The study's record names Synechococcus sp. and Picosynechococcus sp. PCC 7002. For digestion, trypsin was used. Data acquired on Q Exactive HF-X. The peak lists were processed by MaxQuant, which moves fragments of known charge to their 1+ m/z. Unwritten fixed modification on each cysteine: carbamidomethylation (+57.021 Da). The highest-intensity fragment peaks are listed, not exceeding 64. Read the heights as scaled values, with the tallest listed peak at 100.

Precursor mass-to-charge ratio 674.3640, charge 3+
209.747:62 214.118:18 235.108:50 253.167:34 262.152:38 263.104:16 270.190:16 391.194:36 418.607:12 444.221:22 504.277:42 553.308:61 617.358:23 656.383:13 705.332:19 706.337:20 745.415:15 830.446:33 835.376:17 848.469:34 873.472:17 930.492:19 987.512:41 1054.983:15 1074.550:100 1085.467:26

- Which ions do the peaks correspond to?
  262.152 (y(2) +SR), 391.194 (y(3) +E), 504.277 (y(4) +L), 617.358 (y(5) +L), 745.415 (y(6) +Q), 873.472 (y(7) +Q), 930.492 (y(8) +G), 987.512 (y(9) +G), 1074.550 (y(10) +S), 270.190 (b(2) +LR), 553.308 (b(5) +PGE), 848.469 (b(8) +PPT), 253.167 (b(2)-17), 830.446 (b(8)-18)

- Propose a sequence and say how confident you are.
  LRPGEPPTVSGGQQLLESR
Probability: 0.99

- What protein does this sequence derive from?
  DNA-directed RNA polymerase subunit beta (rpoB, A0ABT6F1R9, Candidatus Synechococcus), residues 229 to 247.

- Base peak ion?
  Peak at m/z 1074.550, assigned y(10): the last 10 residues (SGGQQLLESR), charge 1+.